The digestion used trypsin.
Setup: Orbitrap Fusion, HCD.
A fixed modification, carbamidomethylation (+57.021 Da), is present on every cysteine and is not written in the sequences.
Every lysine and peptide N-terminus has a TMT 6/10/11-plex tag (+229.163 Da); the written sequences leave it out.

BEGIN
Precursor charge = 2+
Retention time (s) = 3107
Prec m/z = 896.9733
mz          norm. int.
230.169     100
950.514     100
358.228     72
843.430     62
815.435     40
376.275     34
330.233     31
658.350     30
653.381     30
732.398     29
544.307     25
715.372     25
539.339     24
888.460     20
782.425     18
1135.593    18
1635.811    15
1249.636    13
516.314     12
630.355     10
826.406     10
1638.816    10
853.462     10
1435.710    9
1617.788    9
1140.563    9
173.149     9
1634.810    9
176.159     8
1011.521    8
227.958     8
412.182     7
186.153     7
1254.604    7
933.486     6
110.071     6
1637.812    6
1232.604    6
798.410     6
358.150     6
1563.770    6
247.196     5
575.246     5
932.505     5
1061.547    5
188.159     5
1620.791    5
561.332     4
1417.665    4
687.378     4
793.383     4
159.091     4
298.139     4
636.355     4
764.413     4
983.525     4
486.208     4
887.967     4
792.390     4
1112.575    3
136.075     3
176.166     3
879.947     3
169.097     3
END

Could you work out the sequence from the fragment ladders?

Neutral mass 1791.932 Da (precursor m/z 896.9733, 2+).

y ions, from the C-terminus, starting at water plus a proton (19.018):
y1 376.275: +357.257 = K(+229.16)
y2 539.339: +163.064 = Y
y3 653.381: +114.042 = N
y4 782.425: +129.044 = E
y5 853.462: +71.037 = A
y6 950.514: +97.052 = P
y8 1135.593: +185.079 = perhaps A + N, or G + Q (order unknown)
y9 1249.636: +114.043 = N
y10 1435.710: +186.074 = W
Spacing between the final y ion and MH+: 357.23 = Q with the terminal +229.16

b ladder from the N-terminus, baseline proton = 1.007:
b1 358.228: +357.221 = Q with the terminal +229.16
b2 544.307: +186.079 = W
b3 658.350: +114.043 = N
b4 715.372: +57.022 = G
b5 843.430: +128.058 = Q
b7 1011.521: +168.091 = perhaps A + P (order unknown)
b8 1140.563: +129.042 = E
b9 1254.604: +114.041 = N
b10 1417.665: +163.061 = Y
How far from the last b ion to MH+ minus water? 357.26 = K(+229.16)

The match is QWNGQPAENYK (calculated mass 1791.931 Da).

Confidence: 99%
Assignments:
- 136.075: Y immonium
- 159.091: W immonium
- 169.097: internal-PA
- 230.169: tag ion
- 298.139: internal-PAE
- 330.233: a1
- 358.150: internal-WNG
- 358.228: b1
- 376.275: y1
- 412.182: internal-PAEN
- 486.208: internal-WNGQ
- 516.314: a2
- 539.339: y2
- 544.307: b2
- 575.246: internal-PAENY
- 630.355: a3
- 636.355: y3-NH3
- 653.381: y3
- 658.350: b3
- 687.378: a4
- 715.372: b4
- 764.413: y4-H2O
- 782.425: y4
- 815.435: a5
- 826.406: b5-NH3
- 843.430: b5
- 853.462: y5
- 887.967: parent-H2O++
- 888.460: parent-NH3++
- 932.505: y6-H2O
- 933.486: y6-NH3
- 950.514: y6
- 983.525: a7
- 1011.521: b7
- 1061.547: y7-NH3
- 1112.575: a8
- 1135.593: y8
- 1140.563: b8
- 1232.604: y9-NH3
- 1249.636: y9
- 1254.604: b9
- 1417.665: b10
- 1435.710: y10